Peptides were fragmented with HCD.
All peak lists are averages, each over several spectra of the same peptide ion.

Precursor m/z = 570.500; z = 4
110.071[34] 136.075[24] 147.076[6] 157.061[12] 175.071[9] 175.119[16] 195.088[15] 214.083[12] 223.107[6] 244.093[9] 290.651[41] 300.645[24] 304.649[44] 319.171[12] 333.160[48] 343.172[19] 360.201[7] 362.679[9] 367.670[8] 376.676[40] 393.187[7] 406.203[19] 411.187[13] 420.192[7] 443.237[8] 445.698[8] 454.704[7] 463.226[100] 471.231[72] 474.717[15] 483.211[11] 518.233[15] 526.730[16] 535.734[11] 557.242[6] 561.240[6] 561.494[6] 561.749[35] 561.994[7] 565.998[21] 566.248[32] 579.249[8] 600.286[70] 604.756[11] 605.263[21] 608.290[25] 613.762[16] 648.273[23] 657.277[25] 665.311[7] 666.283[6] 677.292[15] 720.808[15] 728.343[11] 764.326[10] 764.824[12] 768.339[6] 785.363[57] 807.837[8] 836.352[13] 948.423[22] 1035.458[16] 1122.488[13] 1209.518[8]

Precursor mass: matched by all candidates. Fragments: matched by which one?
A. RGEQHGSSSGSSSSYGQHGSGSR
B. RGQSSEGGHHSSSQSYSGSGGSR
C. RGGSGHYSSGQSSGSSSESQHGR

A, RGEQHGSSSGSSSSYGQHGSGSR. Matched ions (b and y): 33 for A, 3 for B and 2 for C.

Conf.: 99%
Annotation:
  175.119 y1
  319.171 y3
  406.203 y4
  463.226 y5
  600.286 y6
  300.645 y6²⁺
  728.343 y7
  785.363 y8
  393.187 y8²⁺
  948.423 y9
  474.717 y9²⁺
  1035.458 y10
  518.233 y10²⁺
  1122.488 y11
  561.749 y11²⁺
  1209.518 y12
  605.263 y12²⁺
  677.292 y14²⁺
  720.808 y15²⁺
  764.326 y16²⁺
  807.837 y17²⁺
  836.352 y18²⁺
  343.172 b3
  471.231 b4
  608.290 b5
  304.649 b5²⁺
  665.311 b6
  333.160 b6²⁺
  376.676 b7²⁺
  420.192 b8²⁺
  535.734 b11²⁺
  579.249 b12²⁺
  666.283 b14²⁺
  768.339 y8-NH3
  367.670 b7-H2O²⁺
  411.187 b8-H2O²⁺
  454.704 b9-H2O²⁺
  483.211 b10-H2O²⁺
  526.730 b11-H2O²⁺
  613.762 b13-H2O²⁺
  657.277 b14-H2O²⁺
  443.237 a4
  565.998 parent-H2O⁴⁺
  566.248 parent-NH3⁴⁺
  147.076 int(SS-CO)
  157.061 int(SS-H2O)
  175.071 int(SS)
  195.088 int(HG)
  110.071 imm(H)
  136.075 imm(Y)
  764.824 y16²⁺ iso1